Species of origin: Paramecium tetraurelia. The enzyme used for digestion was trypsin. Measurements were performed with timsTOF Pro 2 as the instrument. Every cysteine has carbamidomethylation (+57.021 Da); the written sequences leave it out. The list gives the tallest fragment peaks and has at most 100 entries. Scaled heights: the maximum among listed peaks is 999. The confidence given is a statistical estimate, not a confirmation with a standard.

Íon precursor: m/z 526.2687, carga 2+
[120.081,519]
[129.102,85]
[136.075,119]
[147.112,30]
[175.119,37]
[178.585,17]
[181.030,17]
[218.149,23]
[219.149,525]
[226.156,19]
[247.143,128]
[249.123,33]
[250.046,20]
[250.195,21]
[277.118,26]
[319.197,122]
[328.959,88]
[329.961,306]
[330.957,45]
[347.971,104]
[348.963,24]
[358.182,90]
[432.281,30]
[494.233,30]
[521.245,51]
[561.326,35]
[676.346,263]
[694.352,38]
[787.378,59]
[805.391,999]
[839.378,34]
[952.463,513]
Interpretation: VFEDEITAK 99%
Modifications: none
Molecular formula: C47H74N10O17
Error: -0.5 ppm
Bond coverage: 8 of 8
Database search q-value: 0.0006
From protein: Peptidase M24 domain-containing protein (GSPATT00002232001, A0DGD6)
Residues the ladder does not order: none
Labelled peaks:
147.112 → y1
218.149 → y2
319.197 → y3
432.281 → y4
561.326 → y5
676.346 → y6
805.391 → y7
952.463 → y8
247.143 → b2
129.102 → y1-H2O
787.378 → y7-H2O
219.149 → a2
249.123 → int(FE-CO)
277.118 → int(FE)
120.081 → imm F